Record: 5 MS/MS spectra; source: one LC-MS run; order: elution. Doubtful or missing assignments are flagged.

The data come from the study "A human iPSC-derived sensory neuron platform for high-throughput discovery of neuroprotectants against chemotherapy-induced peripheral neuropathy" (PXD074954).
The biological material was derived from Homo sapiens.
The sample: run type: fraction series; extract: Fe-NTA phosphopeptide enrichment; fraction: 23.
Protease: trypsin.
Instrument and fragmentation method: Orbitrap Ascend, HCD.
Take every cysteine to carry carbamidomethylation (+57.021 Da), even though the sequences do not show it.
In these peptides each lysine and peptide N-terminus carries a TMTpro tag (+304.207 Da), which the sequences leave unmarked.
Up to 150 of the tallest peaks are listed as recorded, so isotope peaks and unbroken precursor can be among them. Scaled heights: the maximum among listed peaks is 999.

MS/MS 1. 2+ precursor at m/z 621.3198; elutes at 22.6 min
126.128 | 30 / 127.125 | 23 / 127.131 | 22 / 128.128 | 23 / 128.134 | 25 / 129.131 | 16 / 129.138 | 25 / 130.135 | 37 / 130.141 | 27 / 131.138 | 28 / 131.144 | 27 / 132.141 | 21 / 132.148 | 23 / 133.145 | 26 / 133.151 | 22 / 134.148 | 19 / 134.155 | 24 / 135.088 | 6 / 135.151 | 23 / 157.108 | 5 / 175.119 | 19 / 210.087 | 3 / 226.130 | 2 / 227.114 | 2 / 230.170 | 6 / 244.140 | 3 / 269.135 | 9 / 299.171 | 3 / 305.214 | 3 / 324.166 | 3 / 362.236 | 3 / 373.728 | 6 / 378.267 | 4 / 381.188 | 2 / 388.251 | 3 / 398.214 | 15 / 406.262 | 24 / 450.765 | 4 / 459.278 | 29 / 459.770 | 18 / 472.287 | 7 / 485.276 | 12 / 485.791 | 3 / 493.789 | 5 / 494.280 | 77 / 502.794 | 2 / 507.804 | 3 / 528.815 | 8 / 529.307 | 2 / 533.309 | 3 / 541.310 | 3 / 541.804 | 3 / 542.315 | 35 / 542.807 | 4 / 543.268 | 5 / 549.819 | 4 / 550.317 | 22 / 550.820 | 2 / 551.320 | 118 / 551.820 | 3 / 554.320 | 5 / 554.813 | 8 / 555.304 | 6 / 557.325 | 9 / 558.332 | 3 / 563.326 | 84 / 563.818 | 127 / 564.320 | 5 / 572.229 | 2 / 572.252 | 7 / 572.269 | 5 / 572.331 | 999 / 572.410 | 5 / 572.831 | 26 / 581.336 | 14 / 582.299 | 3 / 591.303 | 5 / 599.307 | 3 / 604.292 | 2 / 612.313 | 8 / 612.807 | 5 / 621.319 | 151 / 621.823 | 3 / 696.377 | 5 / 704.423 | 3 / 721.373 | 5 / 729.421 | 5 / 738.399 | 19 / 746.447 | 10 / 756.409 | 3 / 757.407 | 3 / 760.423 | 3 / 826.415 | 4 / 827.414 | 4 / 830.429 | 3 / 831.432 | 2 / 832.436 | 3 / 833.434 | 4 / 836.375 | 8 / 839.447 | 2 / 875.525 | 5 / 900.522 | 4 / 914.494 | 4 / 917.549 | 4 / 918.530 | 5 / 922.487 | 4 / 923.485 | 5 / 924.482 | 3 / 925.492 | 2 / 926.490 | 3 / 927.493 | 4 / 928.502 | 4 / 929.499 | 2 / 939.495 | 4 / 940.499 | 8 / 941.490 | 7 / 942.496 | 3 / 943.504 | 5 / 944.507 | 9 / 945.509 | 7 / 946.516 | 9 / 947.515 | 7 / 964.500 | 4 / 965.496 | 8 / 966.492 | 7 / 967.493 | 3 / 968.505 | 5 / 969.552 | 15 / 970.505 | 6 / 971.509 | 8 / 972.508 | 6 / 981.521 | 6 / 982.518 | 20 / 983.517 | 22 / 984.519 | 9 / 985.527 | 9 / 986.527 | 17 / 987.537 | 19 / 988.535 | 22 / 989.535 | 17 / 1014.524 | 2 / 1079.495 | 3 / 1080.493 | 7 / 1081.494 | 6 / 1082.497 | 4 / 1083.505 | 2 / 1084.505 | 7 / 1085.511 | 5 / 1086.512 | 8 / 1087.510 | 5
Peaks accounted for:
  126.128 reporter
  127.125 reporter
  127.131 reporter
  128.128 reporter
  128.134 reporter
  129.131 reporter
  129.138 reporter
  130.135 reporter
  130.141 reporter
  131.138 reporter
  131.144 reporter
  132.141 reporter
  132.148 reporter
  133.145 reporter
  133.151 reporter
  134.148 reporter
  134.155 reporter
  135.151 reporter
  157.108 y1-H2O
  175.119 y1
  244.140 y2-H3PO4
  305.214 whole tag
  373.728 b4++
  378.267 a1
  398.214 y4-H3PO4
  406.262 b1
  450.765 b6++
  485.276 b7-H3PO4++
  554.320 y5-H3PO4
  572.331 prec-H3PO4++
  572.831 prec-H3PO4++ isotope
  612.313 prec-H2O++
  612.807 prec-NH3++
  621.319 prec++
  621.823 prec++ isotope
  729.421 b4-NH3
  738.399 y7-H3PO4
  746.447 b4
  836.375 y7
  900.522 b6
  969.552 b7-H3PO4
Match: TPSRPGS[Phospho]R (90%)
PTMs: phosphorylation on S7; Order not fixed by the main ion series: P2-R4, P5-G6

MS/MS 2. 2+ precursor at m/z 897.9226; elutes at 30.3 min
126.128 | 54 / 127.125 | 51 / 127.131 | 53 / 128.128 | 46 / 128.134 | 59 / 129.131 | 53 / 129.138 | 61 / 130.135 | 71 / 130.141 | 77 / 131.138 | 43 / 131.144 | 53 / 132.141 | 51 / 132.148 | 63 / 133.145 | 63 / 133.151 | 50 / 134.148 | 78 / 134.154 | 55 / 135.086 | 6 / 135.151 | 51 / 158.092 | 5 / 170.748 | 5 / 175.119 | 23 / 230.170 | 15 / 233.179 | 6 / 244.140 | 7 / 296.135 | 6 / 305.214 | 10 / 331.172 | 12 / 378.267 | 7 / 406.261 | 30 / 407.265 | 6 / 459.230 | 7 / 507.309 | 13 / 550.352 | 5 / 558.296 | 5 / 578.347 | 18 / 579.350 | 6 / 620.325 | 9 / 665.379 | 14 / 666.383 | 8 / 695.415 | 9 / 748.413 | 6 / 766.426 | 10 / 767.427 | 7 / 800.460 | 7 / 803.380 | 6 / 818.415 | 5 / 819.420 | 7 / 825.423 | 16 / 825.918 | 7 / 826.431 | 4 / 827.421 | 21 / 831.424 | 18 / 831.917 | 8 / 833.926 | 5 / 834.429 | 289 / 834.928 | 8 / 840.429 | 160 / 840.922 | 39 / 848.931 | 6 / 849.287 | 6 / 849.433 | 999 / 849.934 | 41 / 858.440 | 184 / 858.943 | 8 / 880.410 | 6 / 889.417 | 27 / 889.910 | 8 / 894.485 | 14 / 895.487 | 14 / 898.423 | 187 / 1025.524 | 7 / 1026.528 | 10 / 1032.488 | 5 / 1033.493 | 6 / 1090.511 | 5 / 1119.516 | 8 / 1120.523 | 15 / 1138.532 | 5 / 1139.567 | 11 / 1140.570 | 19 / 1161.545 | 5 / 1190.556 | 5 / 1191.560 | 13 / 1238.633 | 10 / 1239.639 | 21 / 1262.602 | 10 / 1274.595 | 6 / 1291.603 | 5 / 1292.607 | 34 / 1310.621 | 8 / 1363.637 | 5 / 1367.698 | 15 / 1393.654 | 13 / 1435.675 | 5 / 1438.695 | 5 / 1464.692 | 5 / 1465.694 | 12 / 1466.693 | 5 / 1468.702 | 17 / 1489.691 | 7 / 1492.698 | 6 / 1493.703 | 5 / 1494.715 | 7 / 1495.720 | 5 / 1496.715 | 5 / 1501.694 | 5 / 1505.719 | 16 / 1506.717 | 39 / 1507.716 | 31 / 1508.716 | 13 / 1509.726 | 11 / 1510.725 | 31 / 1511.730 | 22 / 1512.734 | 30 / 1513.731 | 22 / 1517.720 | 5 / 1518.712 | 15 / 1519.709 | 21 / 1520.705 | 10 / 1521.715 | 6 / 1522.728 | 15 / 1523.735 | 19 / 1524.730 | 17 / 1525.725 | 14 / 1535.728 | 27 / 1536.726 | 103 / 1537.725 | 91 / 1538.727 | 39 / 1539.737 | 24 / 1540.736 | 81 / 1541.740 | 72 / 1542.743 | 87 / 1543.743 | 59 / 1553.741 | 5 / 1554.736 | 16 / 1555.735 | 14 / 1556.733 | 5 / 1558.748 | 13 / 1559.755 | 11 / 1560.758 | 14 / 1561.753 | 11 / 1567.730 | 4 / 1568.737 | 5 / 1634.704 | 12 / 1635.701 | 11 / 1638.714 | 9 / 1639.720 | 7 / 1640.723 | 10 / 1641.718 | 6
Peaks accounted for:
  126.128 reporter
  127.125 reporter
  127.131 reporter
  128.128 reporter
  128.134 reporter
  129.131 reporter
  129.138 reporter
  130.135 reporter
  130.141 reporter
  131.138 reporter
  131.144 reporter
  132.141 reporter
  132.148 reporter
  133.145 reporter
  133.151 reporter
  134.148 reporter
  134.154 reporter
  135.151 reporter
  158.092 y1-NH3
  175.119 y1
  244.140 y2-H2O
  305.214 whole tag
  331.172 y3-H3PO4
  378.267 a1
  406.261 b1
  407.265 b1 isotope
  459.230 y4-H3PO4
  507.309 b2
  550.352 a3
  558.296 y5-H3PO4
  578.347 b3
  579.350 b3 isotope
  665.379 b4
  666.383 b4 isotope
  748.413 b5-H2O
  766.426 b5
  767.427 b5 isotope
  803.380 y7-H3PO4
  848.931 prec-H3PO4++
  889.417 prec-NH3++
  894.485 b6
  895.487 b6 isotope
  1025.524 b7
  1032.488 y9-H3PO4
  1033.493 y9-H3PO4 isotope
  1119.516 y10-H3PO4
  1139.567 b8
  1190.556 y11-H3PO4
  1238.633 b9
  1291.603 y12-H3PO4
Match: TTASTQMNVQS[Phospho]SR (55%); alternatively TTASTQMNVQSS[Phospho]R (35%)
These differ only in where the modification sits.

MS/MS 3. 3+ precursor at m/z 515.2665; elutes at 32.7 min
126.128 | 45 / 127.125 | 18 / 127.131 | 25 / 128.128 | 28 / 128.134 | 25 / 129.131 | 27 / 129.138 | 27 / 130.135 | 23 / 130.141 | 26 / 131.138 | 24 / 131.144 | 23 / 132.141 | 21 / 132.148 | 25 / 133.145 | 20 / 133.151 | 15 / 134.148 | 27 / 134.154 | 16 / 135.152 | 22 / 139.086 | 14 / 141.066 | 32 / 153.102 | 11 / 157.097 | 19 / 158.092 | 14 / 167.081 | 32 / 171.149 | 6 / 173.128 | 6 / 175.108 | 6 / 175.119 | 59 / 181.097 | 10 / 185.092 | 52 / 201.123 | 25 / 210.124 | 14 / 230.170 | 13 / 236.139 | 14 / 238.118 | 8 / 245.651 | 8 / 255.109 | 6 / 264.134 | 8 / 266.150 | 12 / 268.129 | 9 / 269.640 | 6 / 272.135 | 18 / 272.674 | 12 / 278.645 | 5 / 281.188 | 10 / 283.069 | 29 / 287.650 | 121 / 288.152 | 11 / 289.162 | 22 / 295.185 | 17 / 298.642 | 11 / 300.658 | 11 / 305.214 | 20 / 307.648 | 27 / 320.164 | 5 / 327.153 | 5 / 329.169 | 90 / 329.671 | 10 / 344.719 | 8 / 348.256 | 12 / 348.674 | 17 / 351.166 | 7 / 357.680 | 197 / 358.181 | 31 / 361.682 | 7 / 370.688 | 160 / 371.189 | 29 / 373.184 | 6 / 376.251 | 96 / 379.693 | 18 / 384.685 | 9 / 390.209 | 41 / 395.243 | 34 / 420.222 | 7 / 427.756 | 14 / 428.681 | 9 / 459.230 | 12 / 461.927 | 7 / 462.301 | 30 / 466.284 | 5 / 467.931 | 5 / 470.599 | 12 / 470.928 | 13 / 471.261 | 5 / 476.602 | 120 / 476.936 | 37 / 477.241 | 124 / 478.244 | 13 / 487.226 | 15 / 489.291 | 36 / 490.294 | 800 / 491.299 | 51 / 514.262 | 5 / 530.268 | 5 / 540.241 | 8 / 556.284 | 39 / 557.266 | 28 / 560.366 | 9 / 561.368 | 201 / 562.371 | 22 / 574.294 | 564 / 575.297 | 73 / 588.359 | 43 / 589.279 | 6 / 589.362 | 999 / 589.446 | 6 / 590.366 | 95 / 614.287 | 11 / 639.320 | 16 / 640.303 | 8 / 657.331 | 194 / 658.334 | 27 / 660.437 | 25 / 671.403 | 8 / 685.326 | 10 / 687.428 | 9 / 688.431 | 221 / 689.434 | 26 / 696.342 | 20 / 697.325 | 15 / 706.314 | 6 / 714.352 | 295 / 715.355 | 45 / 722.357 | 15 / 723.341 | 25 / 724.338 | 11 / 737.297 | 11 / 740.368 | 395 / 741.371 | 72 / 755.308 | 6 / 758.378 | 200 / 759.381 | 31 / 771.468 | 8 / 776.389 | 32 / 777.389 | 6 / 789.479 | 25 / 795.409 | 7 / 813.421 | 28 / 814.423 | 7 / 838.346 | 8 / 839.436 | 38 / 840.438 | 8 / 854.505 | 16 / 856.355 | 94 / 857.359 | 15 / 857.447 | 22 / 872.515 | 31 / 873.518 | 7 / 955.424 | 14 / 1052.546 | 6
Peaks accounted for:
  126.128 reporter
  127.125 reporter
  127.131 reporter
  128.128 reporter
  128.134 reporter
  129.131 reporter
  129.138 reporter
  130.135 reporter
  130.141 reporter
  131.138 reporter
  131.144 reporter
  132.141 reporter
  132.148 reporter
  133.145 reporter
  133.151 reporter
  134.148 reporter
  134.154 reporter
  135.152 reporter
  157.097 int PS-CO
  158.092 y1-NH3
  167.081 int PS-H2O
  173.128 int VT-CO
  175.119 y1
  185.092 int PS
  201.123 int VT
  272.135 y2-NH3
  278.645 y5-H2O++
  283.069 int TT[Phospho]
  287.650 y5++
  288.152 y5++ isotope
  289.162 y2
  305.214 whole tag
  329.169 y6-H3PO4++
  329.671 y6-H3PO4++ isotope
  348.256 a1
  373.184 y3-NH3
  376.251 b1
  379.693 y7-H3PO4++
  390.209 y3
  428.681 y7++
  459.230 y4-H2O
  462.301 a2
  477.241 y4
  478.244 y4 isotope
  490.294 b2
  491.299 b2 isotope
  556.284 y5-H2O
  557.266 y5-NH3
  561.368 a3
  562.371 a3 isotope
  574.294 y5
  575.297 y5 isotope
  589.362 b3
  590.366 b3 isotope
  657.331 y6-H3PO4
  658.334 y6-H3PO4 isotope
  660.437 a4
  671.403 b4-NH3
  688.431 b4
  689.434 b4 isotope
  737.297 y6-H2O
  755.308 y6
  758.378 y7-H3PO4
  759.381 y7-H3PO4 isotope
  771.468 b5-H2O
  789.479 b5
  838.346 y7-H2O
  856.355 y7
  857.359 y7 isotope
  857.447 y8-H3PO4
  872.515 b6-H3PO4
  873.518 b6-H3PO4 isotope
  955.424 y8
Match: ANVVTT[Phospho]PSTNR (99%)
PTMs: phosphorylation on T6; Order not fixed by the main ion series: none

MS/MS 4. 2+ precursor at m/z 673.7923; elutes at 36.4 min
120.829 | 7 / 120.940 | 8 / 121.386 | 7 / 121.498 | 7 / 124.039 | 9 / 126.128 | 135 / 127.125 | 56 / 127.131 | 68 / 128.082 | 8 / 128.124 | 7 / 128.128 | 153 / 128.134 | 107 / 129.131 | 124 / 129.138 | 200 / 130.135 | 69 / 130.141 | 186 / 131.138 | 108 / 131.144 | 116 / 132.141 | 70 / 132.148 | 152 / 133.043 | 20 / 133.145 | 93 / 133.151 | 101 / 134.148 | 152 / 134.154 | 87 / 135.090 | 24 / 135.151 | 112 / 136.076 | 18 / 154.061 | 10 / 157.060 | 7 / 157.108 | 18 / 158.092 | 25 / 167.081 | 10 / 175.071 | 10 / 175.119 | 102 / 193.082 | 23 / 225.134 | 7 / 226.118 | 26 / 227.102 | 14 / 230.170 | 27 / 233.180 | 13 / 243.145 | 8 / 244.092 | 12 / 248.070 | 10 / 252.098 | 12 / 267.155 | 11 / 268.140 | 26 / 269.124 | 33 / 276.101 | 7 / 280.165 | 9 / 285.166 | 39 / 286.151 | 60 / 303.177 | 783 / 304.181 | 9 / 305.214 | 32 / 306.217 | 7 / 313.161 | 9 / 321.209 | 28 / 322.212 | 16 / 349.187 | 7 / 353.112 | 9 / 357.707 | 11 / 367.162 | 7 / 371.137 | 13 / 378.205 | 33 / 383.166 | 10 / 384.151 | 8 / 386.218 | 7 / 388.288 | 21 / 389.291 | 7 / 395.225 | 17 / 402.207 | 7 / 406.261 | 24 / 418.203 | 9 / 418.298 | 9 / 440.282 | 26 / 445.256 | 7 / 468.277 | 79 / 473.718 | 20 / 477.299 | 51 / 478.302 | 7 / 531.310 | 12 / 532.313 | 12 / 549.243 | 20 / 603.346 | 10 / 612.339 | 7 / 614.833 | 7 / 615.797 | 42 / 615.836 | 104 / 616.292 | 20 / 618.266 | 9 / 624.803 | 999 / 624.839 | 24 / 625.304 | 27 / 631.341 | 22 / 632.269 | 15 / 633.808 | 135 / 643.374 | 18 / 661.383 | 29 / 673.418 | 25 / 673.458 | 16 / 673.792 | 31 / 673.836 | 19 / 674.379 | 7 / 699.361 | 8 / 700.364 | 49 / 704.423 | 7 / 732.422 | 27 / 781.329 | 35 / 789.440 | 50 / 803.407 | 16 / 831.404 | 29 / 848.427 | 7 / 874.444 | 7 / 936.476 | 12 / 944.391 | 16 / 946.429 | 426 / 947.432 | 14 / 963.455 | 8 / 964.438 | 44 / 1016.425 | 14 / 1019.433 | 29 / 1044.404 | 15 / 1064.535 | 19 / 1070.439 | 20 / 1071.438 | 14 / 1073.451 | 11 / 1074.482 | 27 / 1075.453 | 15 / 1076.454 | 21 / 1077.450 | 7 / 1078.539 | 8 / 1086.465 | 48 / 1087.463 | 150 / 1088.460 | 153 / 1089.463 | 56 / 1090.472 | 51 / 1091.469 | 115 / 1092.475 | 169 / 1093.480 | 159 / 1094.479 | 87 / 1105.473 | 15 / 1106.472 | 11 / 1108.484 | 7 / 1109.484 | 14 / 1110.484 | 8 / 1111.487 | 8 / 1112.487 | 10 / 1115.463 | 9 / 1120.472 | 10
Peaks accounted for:
  126.128 reporter
  127.125 reporter
  127.131 reporter
  128.124 reporter
  128.128 reporter
  128.134 reporter
  129.131 reporter
  129.138 reporter
  130.135 reporter
  130.141 reporter
  131.138 reporter
  131.144 reporter
  132.141 reporter
  132.148 reporter
  133.145 reporter
  133.151 reporter
  134.148 reporter
  134.154 reporter
  135.151 reporter
  136.076 imm. Y
  157.108 y1-H2O
  158.092 y1-NH3
  175.119 y1
  244.092 int DQ
  285.166 y2-H2O
  286.151 y2-NH3
  303.177 y2
  304.181 y2 isotope
  305.214 whole tag
  306.217 whole tag isotope
  418.203 y3
  440.282 a1
  468.277 b1
  549.243 y4
  603.346 a2
  618.266 y5-H3PO4
  624.803 prec-H3PO4++
  625.304 prec-H3PO4++ isotope
  631.341 b2
  673.792 prec++
  700.364 b3-H3PO4
  781.329 y6-H3PO4
  831.404 b4-H3PO4
  946.429 b5-H3PO4
  947.432 b5-H3PO4 isotope
  1044.404 b5
  1074.482 b6-H3PO4
Match: YYS[Phospho]MDQR (99%)
PTMs: phosphorylation on S3; Order not fixed by the main ion series: none

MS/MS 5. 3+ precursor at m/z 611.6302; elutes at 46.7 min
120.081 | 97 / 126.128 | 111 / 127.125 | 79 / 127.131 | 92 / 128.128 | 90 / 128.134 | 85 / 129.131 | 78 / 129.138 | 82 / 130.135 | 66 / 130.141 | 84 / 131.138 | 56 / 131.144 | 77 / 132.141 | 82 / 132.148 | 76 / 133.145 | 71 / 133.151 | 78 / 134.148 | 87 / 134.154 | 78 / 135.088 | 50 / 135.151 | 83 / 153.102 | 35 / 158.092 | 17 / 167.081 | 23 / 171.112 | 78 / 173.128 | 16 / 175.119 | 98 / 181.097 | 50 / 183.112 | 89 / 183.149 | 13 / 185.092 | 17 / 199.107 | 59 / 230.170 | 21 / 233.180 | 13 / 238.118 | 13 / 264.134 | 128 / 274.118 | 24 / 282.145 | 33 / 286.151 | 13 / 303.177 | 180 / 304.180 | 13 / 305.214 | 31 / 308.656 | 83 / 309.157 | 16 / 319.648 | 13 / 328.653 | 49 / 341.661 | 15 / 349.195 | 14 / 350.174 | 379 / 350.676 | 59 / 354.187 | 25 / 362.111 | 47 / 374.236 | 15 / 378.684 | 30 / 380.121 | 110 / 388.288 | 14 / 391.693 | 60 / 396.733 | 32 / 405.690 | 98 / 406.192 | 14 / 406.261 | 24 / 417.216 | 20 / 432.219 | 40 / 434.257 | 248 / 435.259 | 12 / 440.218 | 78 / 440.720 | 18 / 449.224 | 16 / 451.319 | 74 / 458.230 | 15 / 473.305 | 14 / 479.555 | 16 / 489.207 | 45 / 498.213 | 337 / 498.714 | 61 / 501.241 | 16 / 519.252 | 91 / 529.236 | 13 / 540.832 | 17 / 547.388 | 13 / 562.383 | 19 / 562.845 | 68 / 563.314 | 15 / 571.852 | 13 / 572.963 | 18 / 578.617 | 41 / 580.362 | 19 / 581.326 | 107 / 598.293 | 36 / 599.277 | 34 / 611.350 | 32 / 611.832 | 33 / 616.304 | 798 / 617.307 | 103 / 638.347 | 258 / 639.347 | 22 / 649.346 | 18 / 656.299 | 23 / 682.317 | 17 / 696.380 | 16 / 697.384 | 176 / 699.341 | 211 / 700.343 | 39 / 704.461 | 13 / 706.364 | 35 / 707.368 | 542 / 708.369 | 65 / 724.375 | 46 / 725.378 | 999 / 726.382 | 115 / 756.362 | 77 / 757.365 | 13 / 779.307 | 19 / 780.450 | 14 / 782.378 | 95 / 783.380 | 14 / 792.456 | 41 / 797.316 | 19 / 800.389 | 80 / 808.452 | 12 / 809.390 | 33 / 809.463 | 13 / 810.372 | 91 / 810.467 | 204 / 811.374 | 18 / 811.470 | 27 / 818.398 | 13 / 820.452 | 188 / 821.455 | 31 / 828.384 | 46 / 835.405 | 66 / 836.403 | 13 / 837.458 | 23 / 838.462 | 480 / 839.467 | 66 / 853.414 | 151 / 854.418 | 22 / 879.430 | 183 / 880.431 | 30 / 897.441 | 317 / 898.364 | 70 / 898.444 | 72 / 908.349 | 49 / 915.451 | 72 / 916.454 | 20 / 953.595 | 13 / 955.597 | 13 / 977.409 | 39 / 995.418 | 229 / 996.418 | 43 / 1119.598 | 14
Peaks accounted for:
  120.081 imm. F
  126.128 reporter
  127.125 reporter
  127.131 reporter
  128.128 reporter
  128.134 reporter
  129.131 reporter
  129.138 reporter
  130.135 reporter
  130.141 reporter
  131.138 reporter
  131.144 reporter
  132.141 reporter
  132.148 reporter
  133.145 reporter
  133.151 reporter
  134.148 reporter
  134.154 reporter
  135.151 reporter
  158.092 y1-NH3
  167.081 int PS-H2O
  171.112 int PT-CO
  175.119 y1
  181.097 int PT-H2O
  185.092 int PS
  199.107 int PT
  286.151 y2-NH3
  303.177 y2
  304.180 y2 isotope
  305.214 whole tag
  308.656 y5++
  309.157 y5++ isotope
  350.174 y6-H3PO4++
  350.676 y6-H3PO4++ isotope
  362.111 int PTT[Phospho]-H2O
  380.121 int PTT[Phospho]
  406.261 a1
  432.219 y3
  434.257 b1
  435.259 b1 isotope
  449.224 y8-H3PO4++
  489.207 y8-H2O++
  498.213 y8++
  498.714 y8++ isotope
  501.241 y4-H2O
  519.252 y4
  563.314 b2-H2O
  581.326 b2
  598.293 y5-H2O
  599.277 y5-NH3
  616.304 y5
  617.307 y5 isotope
  638.347 b3
  639.347 b3 isotope
  697.384 a4
  699.341 y6-H3PO4
  700.343 y6-H3PO4 isotope
  707.368 b4-H2O
  708.369 b4-H2O isotope
  725.378 b4
  726.382 b4 isotope
  779.307 y6-H2O
  797.316 y6
  800.389 y7-H3PO4
  810.467 a5
  811.470 a5 isotope
  820.452 b5-H2O
  821.455 b5-H2O isotope
  838.462 b5
  839.467 b5 isotope
  897.441 y8-H3PO4
  898.364 y7
  898.444 y8-H3PO4 isotope
  977.409 y8-H2O
  995.418 y8
  996.418 y8 isotope
  1119.598 b8-H3PO4
Match: EFGSLPTT[Phospho]PSEQR (99%)
PTMs: phosphorylation on T8; Order not fixed by the main ion series: none